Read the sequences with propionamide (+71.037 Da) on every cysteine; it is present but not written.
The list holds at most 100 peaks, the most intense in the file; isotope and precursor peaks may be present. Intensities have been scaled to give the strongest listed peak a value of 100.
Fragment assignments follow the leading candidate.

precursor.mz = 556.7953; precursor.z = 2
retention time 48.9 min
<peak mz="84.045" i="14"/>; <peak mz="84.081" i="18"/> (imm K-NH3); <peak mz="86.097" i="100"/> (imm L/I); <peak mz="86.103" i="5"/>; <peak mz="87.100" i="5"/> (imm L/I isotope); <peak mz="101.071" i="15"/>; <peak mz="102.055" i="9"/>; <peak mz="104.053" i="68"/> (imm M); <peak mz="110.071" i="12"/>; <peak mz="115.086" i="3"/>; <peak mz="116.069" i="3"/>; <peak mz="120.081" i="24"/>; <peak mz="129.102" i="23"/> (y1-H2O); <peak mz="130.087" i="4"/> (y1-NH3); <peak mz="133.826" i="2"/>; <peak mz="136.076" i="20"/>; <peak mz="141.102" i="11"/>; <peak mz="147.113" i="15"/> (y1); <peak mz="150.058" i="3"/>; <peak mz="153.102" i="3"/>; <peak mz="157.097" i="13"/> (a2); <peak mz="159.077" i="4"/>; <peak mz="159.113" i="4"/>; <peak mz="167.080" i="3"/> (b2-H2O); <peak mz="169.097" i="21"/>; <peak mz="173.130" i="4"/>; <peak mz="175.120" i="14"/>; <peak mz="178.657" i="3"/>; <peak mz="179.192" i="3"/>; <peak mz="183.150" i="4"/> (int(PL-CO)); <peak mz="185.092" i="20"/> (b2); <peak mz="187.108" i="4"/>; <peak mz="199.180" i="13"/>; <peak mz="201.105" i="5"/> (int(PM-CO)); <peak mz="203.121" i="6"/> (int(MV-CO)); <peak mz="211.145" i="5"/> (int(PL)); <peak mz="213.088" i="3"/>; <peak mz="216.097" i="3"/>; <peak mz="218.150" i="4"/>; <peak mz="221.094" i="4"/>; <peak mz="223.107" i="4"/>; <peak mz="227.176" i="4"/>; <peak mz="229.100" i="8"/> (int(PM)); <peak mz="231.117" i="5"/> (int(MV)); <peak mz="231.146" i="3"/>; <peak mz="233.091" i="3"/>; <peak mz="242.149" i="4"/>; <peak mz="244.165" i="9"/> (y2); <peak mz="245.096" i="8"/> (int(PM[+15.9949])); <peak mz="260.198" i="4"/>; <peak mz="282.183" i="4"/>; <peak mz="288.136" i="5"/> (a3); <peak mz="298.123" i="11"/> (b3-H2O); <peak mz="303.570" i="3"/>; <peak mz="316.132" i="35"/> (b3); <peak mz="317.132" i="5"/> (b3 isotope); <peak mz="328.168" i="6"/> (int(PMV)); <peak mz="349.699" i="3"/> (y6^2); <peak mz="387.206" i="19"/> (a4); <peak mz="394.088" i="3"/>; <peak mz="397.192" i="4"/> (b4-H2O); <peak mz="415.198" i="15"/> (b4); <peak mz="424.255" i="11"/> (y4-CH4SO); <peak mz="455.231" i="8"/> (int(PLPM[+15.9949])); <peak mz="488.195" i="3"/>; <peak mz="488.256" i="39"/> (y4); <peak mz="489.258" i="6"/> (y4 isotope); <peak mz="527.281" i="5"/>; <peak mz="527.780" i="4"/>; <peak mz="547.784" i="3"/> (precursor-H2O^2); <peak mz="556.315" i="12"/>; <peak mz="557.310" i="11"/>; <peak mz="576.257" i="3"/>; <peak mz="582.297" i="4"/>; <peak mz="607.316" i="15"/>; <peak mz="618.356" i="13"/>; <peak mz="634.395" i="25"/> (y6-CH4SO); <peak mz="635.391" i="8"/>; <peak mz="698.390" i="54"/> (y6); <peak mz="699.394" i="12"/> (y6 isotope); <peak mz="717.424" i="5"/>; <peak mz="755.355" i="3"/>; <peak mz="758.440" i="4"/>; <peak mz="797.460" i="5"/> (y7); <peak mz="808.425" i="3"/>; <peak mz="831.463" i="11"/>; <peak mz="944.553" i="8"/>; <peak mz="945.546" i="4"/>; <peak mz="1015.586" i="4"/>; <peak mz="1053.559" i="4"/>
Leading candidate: SPMVPLPM[+15.9949]PK
Reliability: 99%
Runners-up: none close
Modifications: oxidation on M8 | Chemical formula: C50H85N11O13S2 | Calculated mass: 1111.5770 Da | Share of listed intensity explained: 62% | Protein: Carnitine O-acetyltransferase (CRAT, Q08DN5) | Position in protein: 370-379 | Taxon: Bos taurus | Neutral mass: 1111.576 Da

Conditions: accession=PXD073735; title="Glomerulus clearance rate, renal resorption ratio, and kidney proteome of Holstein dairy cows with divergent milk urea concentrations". Sample origin: Bos taurus. Experimental condition: strain: German Holstein; material: kidney cortex and medulla; medium: total mixed ration, 15% crude protein. Peptides were generated by digestion with trypsin. Recorded on Q Exactive HF.